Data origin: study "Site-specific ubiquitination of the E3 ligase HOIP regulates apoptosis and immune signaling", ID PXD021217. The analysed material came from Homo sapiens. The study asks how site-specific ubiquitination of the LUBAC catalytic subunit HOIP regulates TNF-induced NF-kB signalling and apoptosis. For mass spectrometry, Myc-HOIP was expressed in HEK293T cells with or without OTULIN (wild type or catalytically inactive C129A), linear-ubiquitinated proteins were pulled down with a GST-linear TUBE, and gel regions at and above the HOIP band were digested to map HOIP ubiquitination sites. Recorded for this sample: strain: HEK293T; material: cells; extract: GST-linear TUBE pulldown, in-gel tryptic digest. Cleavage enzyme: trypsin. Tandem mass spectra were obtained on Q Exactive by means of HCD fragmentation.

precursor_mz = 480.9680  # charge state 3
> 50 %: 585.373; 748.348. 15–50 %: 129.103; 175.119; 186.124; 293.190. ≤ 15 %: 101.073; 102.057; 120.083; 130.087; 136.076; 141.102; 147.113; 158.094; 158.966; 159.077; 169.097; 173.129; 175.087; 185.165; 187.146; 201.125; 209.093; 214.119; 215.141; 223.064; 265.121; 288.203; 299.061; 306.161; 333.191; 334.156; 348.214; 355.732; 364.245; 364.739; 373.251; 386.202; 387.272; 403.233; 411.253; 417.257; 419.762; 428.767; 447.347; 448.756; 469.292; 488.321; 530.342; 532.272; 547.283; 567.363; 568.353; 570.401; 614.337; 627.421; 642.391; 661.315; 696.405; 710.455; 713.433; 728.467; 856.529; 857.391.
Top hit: KKVTLGTQPTVLR
Match probability: 0.99
Modified residues: none | Chemical formula: C64H117N19O18 | Calculated monoisotopic mass: 1439.8824 Da | Error: -0.2 ppm | Backbone bonds with an ion: 9 of 12 | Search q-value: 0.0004 | Protein match: DNA damage-binding protein 1 (DDB1, Q16531) | Observed mass: 1439.882 Da
Assignments:
immonium Q: 101.073
b2²⁺: 129.103
y1-NH3: 158.094
internal GT: 159.077
internal VT-CO: 173.129
y1: 175.119
internal TL-CO: 187.146
internal VT: 201.125
internal TL: 215.141
y2: 288.203
y5²⁺: 293.190
y6-H2O²⁺: 348.214
b7-H2O²⁺: 355.732
b7²⁺: 364.739
y3: 387.272
b8-H2O²⁺: 419.762
b8²⁺: 428.767
y4: 488.321
y5-H2O: 567.363
y5-NH3: 568.353
b5: 570.401
y5: 585.373
b6: 627.421
y6-NH3: 696.405
b7-H2O: 710.455
y6: 713.433
b7: 728.467
b8: 856.529